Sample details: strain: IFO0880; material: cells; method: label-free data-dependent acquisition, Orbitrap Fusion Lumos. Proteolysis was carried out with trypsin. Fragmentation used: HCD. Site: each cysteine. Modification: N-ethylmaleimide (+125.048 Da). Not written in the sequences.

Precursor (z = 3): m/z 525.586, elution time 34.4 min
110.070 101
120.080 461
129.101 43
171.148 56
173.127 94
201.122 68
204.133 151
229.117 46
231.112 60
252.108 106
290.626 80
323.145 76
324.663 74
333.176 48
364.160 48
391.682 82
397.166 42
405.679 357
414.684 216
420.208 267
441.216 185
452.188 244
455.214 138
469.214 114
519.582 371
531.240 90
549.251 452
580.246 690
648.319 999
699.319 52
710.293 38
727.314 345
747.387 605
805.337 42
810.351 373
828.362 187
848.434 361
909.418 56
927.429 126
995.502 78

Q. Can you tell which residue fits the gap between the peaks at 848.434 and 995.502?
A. Taking the difference yields 147.068, in agreement with phenylalanine (F), residue mass 147.068.

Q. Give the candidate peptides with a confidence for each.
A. HNAEQFTVVESEGK
Chance of being right: 0.99

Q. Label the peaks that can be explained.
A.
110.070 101 immonium H
120.080 461 immonium F
129.101 43 y1-H2O
171.148 56 none
173.127 94 TV-CO internal
201.122 68 TV internal
204.133 151 y2
229.117 46 VE internal
231.112 60 none
252.108 106 b2
290.626 80 b5^2
323.145 76 b3
324.663 74 y6^2
333.176 48 y3
364.160 48 b6^2
391.682 82 none
397.166 42 none
405.679 357 b7-H2O^2
414.684 216 b7^2
420.208 267 y4
441.216 185 none
452.188 244 b4
455.214 138 b8-H2O^2
469.214 114 none
519.582 371 precursor-H2O^3
531.240 90 y5-H2O
549.251 452 y5
580.246 690 b5
648.319 999 y6
699.319 52 a6
710.293 38 b6-NH3
727.314 345 b6
747.387 605 y7
805.337 42 none
810.351 373 b7-H2O
828.362 187 b7
848.434 361 y8
909.418 56 b8-H2O
927.429 126 b8
995.502 78 y9

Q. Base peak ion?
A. The peak at m/z 648.319 is the ion y6, which here means the last 6 residues (VESEGK), charge 1+.